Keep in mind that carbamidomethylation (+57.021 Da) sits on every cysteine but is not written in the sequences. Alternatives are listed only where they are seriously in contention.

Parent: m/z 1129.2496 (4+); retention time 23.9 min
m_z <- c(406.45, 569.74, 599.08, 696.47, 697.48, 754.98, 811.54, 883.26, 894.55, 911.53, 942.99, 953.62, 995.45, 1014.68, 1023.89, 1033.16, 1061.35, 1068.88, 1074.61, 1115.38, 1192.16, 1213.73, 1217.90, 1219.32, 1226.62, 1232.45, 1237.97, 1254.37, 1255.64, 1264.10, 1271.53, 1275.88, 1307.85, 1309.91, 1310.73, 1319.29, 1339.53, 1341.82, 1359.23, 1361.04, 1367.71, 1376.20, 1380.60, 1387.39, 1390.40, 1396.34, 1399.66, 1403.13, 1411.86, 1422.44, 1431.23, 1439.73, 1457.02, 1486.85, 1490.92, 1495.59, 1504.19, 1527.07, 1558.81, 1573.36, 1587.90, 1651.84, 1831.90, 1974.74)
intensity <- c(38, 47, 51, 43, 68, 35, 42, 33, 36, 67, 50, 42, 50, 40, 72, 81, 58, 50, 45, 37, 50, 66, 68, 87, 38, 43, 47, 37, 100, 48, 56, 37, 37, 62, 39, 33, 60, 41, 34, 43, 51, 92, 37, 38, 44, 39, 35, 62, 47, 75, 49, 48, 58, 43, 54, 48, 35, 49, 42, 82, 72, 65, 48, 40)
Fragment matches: 697.48 y5 | 953.62 y7 +QQ | 1380.60 y11 | 1217.90 y20(2+) | 1431.23 y24(2+) | 1495.59 y25(2+) +Q | 1587.90 y27(2+) +AN | 1226.62 b11 | 1254.37 b23(2+) | 1439.73 b26(2+) +QNQ
Sequence: ATK(+8.01)DESDNDQNNANQANNQAQNNQNQQQANQNQQQQQQR(+10.01)
Confidence: good
Competing matches: -
Elemental formula: C158[13C]12H271N63[15N]6O76
Precursor mass error: +0.1 ppm
Backbone bonds with an ion: 10 of 38
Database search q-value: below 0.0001
From protein: Elastin-binding protein EbpS (ebpS, A6QH29)
Observed mass: 4512.969 Da
Order not fixed by the main ion series: A1-N11, A13-N14, A16-Q19, A20-N23, Q24-Q26, A29-N32, Q35-R39

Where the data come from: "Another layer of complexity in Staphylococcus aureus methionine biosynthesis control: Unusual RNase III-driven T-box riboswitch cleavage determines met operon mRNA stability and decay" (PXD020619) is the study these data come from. Taxonomy: Staphylococcus aureus subsp. aureus str. Newman. The digesting enzyme was trypsin. Frag. method: CID. Expect fragment mass errors of up to 0.5 m/z.